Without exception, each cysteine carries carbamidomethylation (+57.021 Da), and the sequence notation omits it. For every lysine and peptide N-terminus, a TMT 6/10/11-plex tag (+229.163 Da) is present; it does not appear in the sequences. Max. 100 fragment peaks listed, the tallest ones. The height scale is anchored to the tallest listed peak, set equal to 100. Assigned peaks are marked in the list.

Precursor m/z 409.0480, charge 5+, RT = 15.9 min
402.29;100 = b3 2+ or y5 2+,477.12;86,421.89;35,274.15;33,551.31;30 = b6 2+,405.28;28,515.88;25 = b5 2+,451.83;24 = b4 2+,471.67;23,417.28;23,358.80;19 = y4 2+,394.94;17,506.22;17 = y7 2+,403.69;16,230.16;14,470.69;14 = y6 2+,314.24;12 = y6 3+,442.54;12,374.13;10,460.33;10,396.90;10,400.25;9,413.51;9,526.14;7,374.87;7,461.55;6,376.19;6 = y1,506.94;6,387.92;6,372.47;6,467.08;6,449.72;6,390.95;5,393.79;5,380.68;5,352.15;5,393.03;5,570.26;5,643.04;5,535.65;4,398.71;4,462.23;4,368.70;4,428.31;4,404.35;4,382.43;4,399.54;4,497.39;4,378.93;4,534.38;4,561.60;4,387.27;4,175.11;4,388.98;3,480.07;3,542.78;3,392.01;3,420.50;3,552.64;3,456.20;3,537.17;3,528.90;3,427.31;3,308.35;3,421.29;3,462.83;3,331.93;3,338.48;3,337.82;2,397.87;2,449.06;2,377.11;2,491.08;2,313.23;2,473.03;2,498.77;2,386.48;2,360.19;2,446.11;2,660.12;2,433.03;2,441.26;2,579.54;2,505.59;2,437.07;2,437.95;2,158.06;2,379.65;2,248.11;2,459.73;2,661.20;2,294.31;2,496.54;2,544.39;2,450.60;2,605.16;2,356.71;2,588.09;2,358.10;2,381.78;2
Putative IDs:
  KSEVQAHSPSRK - 0.98
Molecular formula: C80[13C]12H156N23[15N]3O25 | Theoretical neutral mass: 2040.2049 Da | Precursor error: -0.6 ppm | Explained intensity: 30% | Bonds covered: 5 of 11 | Protein match: Microtubule-associated protein 2 (Map2, P20357) | Location: 1478-1489 | Organism: Mus musculus | Order not fixed by the main ion series: K1-V4, H7-S8, P9-R11

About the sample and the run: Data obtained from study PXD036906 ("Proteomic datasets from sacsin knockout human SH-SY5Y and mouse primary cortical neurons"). Organism(s): Mus musculus. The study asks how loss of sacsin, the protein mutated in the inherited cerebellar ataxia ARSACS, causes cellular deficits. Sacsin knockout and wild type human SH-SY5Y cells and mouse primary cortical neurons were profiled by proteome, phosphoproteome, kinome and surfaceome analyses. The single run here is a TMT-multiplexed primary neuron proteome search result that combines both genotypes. Digestion of the proteins employed trypsin. Fragmentation used: CID. Low-resolution MS/MS; allow 0.5 m/z on fragment masses.